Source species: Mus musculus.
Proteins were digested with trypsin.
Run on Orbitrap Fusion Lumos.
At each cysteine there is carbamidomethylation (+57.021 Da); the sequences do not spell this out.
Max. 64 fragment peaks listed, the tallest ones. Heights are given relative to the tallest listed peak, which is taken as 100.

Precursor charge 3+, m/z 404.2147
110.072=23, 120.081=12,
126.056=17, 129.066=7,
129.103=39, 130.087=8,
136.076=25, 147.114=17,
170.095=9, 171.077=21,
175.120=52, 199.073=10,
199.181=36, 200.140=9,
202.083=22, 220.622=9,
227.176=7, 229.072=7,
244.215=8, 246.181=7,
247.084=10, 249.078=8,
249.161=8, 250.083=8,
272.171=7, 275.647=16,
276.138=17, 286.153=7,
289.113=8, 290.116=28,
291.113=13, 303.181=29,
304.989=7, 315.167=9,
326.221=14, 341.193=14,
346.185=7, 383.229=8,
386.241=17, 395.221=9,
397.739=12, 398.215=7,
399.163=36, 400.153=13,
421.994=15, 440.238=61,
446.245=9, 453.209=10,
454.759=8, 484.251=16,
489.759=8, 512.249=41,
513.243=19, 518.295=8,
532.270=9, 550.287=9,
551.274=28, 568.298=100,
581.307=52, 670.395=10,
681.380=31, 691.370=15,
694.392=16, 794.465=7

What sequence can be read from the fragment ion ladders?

With a charge of 3+, the precursor at m/z 404.2147 amounts to 1209.622 Da as a neutral molecule.

The y series is read from the C-terminus and starts from water plus a proton (19.018):
y1 175.120: +156.102 = R
y2 303.181: +128.061 = Q
y3 440.238: +137.057 = H
y4 568.298: +128.060 = Q
y5 681.380: +113.082 = L/I
y6 794.465: +113.085 = L/I
Step from the last y ion to MH+: 416.16 = a gap, left open

These singly charged ions give only part of the sequence: <gap 416.16>LLQHQR. L stands for leucine or isoleucine, which have the same mass.

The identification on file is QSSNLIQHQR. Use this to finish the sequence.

QSSN accounts for the 416.16 gap (calc. 416.166).
Peptide mass: 1209.621 Da (calculated).

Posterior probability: 0.99
Peak annotations:
y4 568.298
y3 440.238
y1 175.120
b5-H2O 512.249
b4-H2O 399.163
internal LI-CO 199.181
y5 681.380
y2 303.181
y4-NH3 551.274
imm. H 110.072
internal SN 202.083
y4-NH3++ 276.138
y5++ 341.193
y6++ 397.739
b2-NH3 199.073
y4-H2O 550.287
internal SNL 315.167
y3++ 220.622
y7-NH3++ 446.245
y7++ 454.759
y8-NH3++ 489.759
internal SSN 289.113
internal LI 227.176
parent-H2O+++ 398.215
y2-NH3 286.153
y6 794.465